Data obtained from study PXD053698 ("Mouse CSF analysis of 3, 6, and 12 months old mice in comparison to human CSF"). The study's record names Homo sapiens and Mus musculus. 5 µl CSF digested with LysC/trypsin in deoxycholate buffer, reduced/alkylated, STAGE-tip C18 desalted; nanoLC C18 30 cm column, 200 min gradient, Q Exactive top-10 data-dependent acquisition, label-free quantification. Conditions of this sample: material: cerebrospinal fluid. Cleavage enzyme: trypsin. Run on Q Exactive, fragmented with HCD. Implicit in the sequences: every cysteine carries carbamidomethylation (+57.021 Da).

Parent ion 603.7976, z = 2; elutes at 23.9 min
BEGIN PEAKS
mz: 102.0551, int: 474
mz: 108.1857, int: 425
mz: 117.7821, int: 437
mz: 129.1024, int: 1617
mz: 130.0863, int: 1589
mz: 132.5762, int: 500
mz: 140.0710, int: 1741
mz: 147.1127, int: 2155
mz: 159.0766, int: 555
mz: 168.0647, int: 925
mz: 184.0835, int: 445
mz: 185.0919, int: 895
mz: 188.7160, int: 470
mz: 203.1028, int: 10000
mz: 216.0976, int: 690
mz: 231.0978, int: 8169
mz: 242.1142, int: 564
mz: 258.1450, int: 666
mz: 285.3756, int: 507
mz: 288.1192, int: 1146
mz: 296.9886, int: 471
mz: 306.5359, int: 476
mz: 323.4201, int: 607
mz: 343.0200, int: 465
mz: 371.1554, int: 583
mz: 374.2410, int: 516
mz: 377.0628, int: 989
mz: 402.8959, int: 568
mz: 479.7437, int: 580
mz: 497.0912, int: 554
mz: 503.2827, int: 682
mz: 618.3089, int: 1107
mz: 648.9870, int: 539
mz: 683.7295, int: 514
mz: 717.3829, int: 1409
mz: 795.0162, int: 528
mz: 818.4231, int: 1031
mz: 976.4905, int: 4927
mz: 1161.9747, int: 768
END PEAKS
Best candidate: TEGTTVDEVQK, probability 0.99
Modified residues: none
Elemental formula: C49H83N13O22
Error: +2.6 ppm
Share of listed intensity explained: 73%
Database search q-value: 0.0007
Species: Mus musculus
Explained peaks:
- E immonium, 102.0551
- y1-H2O, 129.1024
- y1-NH3, 130.0863
- y1, 147.1127
- int(GT), 159.0766
- a2, 203.1028
- b2, 231.0978
- y2-NH3, 258.1450
- b3, 288.1192
- b4-H2O, 371.1554
- y3, 374.2410
- y9-H2O²⁺, 479.7437
- y4, 503.2827
- y5, 618.3089
- y6, 717.3829
- y7, 818.4231
- y9, 976.4905